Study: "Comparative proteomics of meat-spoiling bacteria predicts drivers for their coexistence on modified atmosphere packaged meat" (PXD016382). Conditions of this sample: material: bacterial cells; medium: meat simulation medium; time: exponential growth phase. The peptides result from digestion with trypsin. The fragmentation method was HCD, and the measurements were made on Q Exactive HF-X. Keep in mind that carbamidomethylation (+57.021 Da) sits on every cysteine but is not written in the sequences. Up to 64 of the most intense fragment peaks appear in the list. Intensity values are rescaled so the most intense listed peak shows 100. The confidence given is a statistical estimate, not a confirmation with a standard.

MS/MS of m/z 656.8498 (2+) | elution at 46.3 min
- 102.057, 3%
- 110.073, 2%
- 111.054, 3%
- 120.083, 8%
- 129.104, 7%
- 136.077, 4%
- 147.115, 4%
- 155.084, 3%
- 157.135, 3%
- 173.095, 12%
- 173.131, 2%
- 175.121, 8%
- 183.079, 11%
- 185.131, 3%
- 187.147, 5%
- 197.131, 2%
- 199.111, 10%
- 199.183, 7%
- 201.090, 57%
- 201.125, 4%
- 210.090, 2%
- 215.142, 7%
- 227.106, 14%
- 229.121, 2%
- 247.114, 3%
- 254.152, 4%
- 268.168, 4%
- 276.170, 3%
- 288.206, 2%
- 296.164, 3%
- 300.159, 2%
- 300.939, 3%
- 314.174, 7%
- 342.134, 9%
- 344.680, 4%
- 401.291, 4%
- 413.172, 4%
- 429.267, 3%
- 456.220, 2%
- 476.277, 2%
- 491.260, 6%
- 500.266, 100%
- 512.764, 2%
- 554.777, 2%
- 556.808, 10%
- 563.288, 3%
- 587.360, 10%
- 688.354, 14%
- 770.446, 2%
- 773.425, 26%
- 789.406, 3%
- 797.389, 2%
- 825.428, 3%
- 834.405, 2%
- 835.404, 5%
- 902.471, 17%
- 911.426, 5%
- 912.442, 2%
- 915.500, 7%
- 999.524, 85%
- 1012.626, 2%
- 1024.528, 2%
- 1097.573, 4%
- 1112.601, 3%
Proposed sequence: EALPEDAGEIIR, 99%
Modifications: none; Calculated mass: 1311.6670 Da; Mass error: +13.7 ppm; Explained intensity: 73%; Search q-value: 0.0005; Protein match: GNAT family protein (RAK27_10820, A0AAW9K350); Position in protein: 12-23; Species: Carnobacterium maltaromaticum; Measured neutral mass: 1311.685 Da; Order taken from the database: E1-A2, D6-A7, G8-E9
Fragment assignments: a1 (102.057), AL-CO internal (157.135), a2 (173.095), y1 (175.121), b2-H2O (183.079), AL internal (185.131), PE-CO internal (199.111), b2 (201.090), PE internal (227.106), y2 (288.206), b3-H2O (296.164), GEI internal (300.159), b3 (314.174), PED internal (342.134), y3 (401.291), PEDA internal (413.172), y9-H2O++ (491.260), y9++ (500.266), y10++ (556.808), y5 (587.360), y7 (773.425), y8 (902.471), y9 (999.524), y10 (1112.601)